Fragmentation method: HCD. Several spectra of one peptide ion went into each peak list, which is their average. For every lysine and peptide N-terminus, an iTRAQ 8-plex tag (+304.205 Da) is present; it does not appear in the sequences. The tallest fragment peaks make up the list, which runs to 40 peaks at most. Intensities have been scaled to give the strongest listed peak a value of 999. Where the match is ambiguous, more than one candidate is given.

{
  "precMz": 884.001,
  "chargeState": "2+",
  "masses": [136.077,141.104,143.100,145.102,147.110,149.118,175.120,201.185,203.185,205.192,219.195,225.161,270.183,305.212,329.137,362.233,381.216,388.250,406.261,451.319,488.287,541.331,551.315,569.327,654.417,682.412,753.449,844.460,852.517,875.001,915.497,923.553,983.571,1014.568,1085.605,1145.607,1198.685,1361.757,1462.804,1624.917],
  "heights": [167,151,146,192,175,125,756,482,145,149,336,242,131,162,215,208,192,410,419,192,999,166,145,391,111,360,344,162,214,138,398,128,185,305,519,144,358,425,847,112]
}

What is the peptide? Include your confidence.
TYLAVAAAVDALER [99%]

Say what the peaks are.
y1 = 175.120, y4 = 488.287, y8 = 844.460, y9 = 915.497, y10 = 1014.568, y11 = 1085.605, y12 = 1198.685, y13 = 1361.757, b1 = 406.261, b2 = 569.327, b3 = 682.412, b4 = 753.449, b5 = 852.517, b6 = 923.553, b2-H2O = 551.315, a2 = 541.331, a3 = 654.417, precursor-H2O^2+ = 875.001, immonium Y = 136.077, tag ion = 305.212

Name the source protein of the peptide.
PhoH-like protein (ybeZ, P0A9K3), residues 149 to 162.

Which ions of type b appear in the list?
b1, b2, b3, b4, b5 and b6.

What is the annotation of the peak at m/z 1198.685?
You are looking at y12 at m/z 1198.685, which corresponds to the last 12 residues (LAVAAAVDALER), charge 1+.